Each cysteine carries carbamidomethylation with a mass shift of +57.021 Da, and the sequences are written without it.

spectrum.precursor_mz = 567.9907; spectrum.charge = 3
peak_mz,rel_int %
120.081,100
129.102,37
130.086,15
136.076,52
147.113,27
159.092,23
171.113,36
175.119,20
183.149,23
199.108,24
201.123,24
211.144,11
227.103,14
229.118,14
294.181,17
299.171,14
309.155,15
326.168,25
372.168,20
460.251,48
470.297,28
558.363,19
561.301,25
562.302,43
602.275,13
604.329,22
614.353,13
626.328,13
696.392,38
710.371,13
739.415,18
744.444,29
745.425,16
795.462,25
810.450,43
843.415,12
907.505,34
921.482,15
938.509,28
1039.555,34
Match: KDILPEVYWNALIK 0.90
Chemical formula: C82H128N18O21
Calculated mass: 1700.9501 Da
Precursor error: +0.1 ppm
Matched intensity: 36%
Bond coverage: 6 of 13
Precursor neutral mass: 1700.950 Da
Peak labels: 147.11 = y1, 558.36 = y5, 744.44 = y6, 907.51 = y7, 470.30 = b4, 696.39 = b6, 795.46 = b7, 129.10 = y1-H2O, 130.09 = y1-NH3, 227.10 = b2-NH3, 299.17 = int. NAL, 372.17 = int. WNA, 136.08 = Y immonium, 159.09 = W immonium

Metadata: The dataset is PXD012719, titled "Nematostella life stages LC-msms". organism=Nematostella vectensis. The protease here was trypsin. The mass spectrometer used for acquisition was Q Exactive. The software merged each recognised isotope cluster into one peak at charge 1.